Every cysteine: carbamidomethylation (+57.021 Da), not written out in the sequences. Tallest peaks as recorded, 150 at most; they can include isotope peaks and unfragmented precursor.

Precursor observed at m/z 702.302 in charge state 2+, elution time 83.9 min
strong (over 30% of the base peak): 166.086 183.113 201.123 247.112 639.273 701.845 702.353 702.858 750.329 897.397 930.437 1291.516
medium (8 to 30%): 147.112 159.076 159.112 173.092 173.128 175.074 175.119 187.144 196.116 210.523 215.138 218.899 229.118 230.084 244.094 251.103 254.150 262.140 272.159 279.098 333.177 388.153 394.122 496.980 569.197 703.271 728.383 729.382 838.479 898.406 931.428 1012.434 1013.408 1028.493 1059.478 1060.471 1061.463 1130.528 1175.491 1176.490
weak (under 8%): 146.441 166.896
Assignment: LDYDFSNSEADK
Probability: 0.99
Other candidates: none found
PTMs: none
Formula: C60H86N14O25
Theoretical neutral mass: 1402.5889 Da
Matched intensity: 26%
Backbone bonds with an ion: 7 of 11
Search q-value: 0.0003
Protein's organism: Bdellovibrio bacteriovorus
Measured neutral mass: 1402.589 Da
Peak labels: 147.112 y1, 262.140 y2, 333.177 y3, 750.329 y7, 897.397 y8, 1012.434 y9, 1175.491 y10, 229.118 b2, 201.123 a2, 394.122 internal DYD, 898.406 y8 isotope, 1176.490 y10 isotope

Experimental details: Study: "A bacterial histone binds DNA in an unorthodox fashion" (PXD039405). Experimental condition: organism: Bdellovibrio bacteriovorus; material: cells; extract: whole cell extract; method: Q Exactive, HCD, 120 min gradient. Proteolysis was carried out with trypsin. Dissociation method: HCD.